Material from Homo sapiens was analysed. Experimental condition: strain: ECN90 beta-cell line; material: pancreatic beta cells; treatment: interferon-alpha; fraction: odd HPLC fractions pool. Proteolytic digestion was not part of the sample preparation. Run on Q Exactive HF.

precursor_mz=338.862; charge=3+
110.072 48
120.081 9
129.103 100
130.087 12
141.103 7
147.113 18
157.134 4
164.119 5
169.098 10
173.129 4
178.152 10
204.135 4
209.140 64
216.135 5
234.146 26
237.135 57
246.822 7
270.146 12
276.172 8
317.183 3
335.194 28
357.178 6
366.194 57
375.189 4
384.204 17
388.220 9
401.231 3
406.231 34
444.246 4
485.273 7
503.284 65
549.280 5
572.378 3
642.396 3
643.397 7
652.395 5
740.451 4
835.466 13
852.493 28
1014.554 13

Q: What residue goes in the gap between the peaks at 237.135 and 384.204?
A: The difference is 147.069, which corresponds to phenylalanine (F), residue mass 147.068.

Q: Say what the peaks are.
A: y1-H2O (129.103), y5 (503.284), a2 (209.140), b2 (237.135), b3-H2O (366.194), H immonium (110.072), y4 (406.231), y3 (335.194), y2 (234.146), y1 (147.113), b3 (384.204), y1-NH3 (130.087), PAT internal (270.146), PA internal (169.098), F immonium (120.081), y4-H2O (388.220), FK internal (276.172), y5-H2O (485.273), PA-CO internal (141.103), PATS internal (357.178), y2-H2O (216.135), y3-H2O (317.183)

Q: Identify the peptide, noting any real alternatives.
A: HVFKPATSK (almost certain, 99%)

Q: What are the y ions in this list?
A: y1, y2, y3, y4 and y5.

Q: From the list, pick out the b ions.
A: b2 and b3.

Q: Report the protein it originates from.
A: Cap-specific mRNA (nucleoside-2'-O-)-methyltransferase 2 (CMTR2, Q8IYT2), residues 299 to 307.